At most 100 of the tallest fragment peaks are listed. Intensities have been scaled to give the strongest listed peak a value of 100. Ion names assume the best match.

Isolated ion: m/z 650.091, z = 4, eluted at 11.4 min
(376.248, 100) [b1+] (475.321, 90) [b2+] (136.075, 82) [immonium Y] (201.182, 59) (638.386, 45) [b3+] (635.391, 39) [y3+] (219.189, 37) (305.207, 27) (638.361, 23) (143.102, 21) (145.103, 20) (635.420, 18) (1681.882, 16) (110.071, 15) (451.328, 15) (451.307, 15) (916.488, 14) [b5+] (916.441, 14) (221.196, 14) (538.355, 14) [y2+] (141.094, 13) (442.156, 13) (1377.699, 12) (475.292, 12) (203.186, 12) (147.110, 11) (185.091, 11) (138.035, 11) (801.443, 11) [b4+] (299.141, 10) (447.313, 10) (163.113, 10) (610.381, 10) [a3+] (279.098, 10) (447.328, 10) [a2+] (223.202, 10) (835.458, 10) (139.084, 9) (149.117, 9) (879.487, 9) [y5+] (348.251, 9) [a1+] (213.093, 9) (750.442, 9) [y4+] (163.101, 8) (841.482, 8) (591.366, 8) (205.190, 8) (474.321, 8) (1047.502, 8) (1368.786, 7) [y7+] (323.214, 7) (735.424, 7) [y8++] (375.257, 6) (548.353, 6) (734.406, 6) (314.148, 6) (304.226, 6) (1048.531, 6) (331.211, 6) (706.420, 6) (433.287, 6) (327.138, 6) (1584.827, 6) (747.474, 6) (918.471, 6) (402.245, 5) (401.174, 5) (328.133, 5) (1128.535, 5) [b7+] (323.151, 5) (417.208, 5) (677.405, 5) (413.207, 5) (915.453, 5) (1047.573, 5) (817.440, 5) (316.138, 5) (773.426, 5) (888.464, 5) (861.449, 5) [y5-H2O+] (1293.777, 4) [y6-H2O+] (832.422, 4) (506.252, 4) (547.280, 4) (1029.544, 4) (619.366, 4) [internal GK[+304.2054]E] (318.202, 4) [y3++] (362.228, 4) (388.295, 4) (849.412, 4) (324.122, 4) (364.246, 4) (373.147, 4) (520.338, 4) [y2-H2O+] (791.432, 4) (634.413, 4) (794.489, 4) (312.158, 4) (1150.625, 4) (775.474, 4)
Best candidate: [+304.2054]-AVYYDPDTGK[+304.2054]EDPSK[+304.2054]
Est. probability: 99%
Not ruled out: none
Modified residues: an iTRAQ 8-plex tag on the N-terminus, an iTRAQ 8-plex tag on K10 and an iTRAQ 8-plex tag on K15
Chemical formula: C95[13C]21H181N26[15N]3O37
Bond coverage: 11 of 14
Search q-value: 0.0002
Stretches of unproven order: P6-D7, G9-K10, S14-K15

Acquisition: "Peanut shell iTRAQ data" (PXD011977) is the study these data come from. The biological material was derived from Arachis hypogaea. Conditions of this sample: run type: fraction series; material: shell; extract: high-pH reversed-phase peptide fraction; itraq channels: mixed treatment conditions. The sample was digested using trypsin. Spectra were acquired on TripleTOF 5600.